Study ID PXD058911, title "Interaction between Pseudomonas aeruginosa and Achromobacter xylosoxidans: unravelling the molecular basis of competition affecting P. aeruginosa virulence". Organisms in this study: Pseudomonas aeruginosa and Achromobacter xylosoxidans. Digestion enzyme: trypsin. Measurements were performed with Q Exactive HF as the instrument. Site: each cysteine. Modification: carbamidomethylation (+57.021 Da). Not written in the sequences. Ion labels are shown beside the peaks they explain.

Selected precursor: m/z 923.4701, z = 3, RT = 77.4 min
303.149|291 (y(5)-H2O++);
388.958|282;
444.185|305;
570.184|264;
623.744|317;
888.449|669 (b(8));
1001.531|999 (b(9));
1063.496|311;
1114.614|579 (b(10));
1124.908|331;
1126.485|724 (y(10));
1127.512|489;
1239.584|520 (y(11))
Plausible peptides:
  KAM[+15.9949]LEDIAILTGGTVISEETGM[+15.9949]SLEK (60%)
  another sequence or form (40%)